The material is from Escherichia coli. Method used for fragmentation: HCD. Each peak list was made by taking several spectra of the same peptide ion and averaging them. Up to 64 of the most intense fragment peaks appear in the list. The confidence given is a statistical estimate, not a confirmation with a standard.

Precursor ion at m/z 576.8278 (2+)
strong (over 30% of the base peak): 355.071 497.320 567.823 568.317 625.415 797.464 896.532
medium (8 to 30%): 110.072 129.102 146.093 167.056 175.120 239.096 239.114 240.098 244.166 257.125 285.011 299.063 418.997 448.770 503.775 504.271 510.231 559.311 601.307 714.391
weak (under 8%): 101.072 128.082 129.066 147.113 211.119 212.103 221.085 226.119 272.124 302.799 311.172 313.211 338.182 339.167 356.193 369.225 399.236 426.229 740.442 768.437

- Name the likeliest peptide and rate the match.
  QQVGDKPRPK
Posterior probability: 0.99

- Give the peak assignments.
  [(568.317, "precursor-NH3 2+"), (567.823, "precursor-H2O 2+"), (797.464, "y(7)"), (625.415, "y(5)"), (896.532, "y(8)"), (497.320, "y(4)"), (240.098, "b(2)-NH3"), (239.114, "b(2)-H2O"), (129.102, "y(1)-H2O"), (257.125, "b(2)"), (504.271, "b(9) 2+ isotope"), (510.231, "b(5)-H2O"), (503.775, "b(9) 2+"), (448.770, "y(8) 2+"), (244.166, "y(2)"), (339.167, "b(3)-NH3"), (272.124, "internal-VGD"), (399.236, "y(7) 2+"), (740.442, "y(6)"), (338.182, "b(3)-H2O"), (101.072, "a(1)"), (147.113, "y(1)"), (313.211, "y(5) 2+"), (356.193, "b(3)")]